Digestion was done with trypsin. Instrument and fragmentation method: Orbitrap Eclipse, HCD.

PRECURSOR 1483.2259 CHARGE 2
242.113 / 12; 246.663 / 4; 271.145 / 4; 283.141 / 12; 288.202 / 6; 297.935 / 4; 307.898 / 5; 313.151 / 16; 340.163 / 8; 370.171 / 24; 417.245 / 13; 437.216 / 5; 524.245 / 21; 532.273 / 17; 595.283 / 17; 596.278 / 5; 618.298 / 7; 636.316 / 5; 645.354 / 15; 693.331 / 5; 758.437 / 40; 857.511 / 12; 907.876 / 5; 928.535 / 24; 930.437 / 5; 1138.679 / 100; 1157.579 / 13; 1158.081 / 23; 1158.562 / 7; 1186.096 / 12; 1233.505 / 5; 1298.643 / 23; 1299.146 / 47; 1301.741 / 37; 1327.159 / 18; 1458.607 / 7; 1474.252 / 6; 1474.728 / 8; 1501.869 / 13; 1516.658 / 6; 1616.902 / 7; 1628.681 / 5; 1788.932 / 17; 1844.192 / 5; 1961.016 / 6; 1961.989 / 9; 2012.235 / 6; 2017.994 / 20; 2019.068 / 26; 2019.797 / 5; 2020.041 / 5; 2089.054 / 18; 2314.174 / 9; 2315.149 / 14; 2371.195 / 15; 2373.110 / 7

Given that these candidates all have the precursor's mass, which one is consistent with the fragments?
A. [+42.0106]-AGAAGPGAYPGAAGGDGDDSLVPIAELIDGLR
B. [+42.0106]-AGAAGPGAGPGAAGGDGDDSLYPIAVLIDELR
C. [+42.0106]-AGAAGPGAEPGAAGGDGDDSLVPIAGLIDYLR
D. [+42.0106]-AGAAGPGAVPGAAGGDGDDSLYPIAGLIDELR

Candidate B. Totals of matched b and y ions: 10 for A, 25 for B, 10 for C and 14 for D.

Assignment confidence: confident, 99%
Identified fragments: 1138.679 [y10], 1299.146 [y27++ 13C], 758.437 [y6], 1301.741 [y11], 928.535 [y8], 370.171 [b5], 1298.643 [y27++], 1158.081 [y23++ 13C], 524.245 [b7], 2017.994 [y19], 2089.054 [y20], 1327.159 [y28++], 532.273 [y4], 595.283 [b8], 1788.932 [y16], 313.151 [b4], 2371.195 [y24], 645.354 [y5], 417.245 [y3], 1501.869 [y13], 1157.579 [y23++], 857.511 [y7], 1186.096 [y24++], 283.141 [AGPG internal], 242.113 [b3], 2314.174 [y23], 1474.728 [p-NH3++], 1616.902 [y14], 288.202 [y2], 930.437 [b13-H2O], 437.216 [PGAGPG internal]